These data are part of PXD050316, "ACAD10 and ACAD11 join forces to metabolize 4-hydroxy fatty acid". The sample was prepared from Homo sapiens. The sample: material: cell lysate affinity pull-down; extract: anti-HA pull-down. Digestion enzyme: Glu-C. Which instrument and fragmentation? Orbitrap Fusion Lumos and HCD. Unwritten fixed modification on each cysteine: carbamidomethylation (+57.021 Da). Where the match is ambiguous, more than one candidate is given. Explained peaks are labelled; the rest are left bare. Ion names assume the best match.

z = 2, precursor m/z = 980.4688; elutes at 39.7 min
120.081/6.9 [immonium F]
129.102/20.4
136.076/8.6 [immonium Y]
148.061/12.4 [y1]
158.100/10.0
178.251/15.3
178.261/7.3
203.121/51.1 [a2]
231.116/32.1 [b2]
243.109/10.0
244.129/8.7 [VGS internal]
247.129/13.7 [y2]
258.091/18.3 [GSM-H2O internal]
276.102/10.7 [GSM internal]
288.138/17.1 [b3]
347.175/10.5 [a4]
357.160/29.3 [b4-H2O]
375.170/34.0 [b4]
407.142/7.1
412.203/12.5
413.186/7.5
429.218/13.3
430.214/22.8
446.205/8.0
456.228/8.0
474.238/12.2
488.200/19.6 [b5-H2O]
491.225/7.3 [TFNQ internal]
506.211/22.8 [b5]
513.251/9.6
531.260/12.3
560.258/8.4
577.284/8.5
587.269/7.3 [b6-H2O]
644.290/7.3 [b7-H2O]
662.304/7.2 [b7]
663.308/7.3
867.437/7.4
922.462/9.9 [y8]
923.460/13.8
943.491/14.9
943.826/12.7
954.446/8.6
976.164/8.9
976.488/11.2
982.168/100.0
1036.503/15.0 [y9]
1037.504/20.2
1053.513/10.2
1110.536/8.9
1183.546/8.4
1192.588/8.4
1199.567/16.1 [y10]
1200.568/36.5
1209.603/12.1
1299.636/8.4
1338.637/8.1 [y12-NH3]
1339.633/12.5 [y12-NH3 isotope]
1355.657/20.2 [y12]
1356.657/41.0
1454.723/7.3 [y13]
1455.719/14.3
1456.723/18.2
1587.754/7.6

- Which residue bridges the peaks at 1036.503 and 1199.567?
  The gap amounts to 163.064; the matching residue is tyrosine (Y) at residue mass 163.063.

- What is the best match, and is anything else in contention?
  #1 MVGSMVGVYNGKTFNQVE (firm, 99%)

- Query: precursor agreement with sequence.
  Theoretical m/z = 980.4688, thus error = 0.0 ppm.

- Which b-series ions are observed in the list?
  b2, b3, b4, b5 and b7.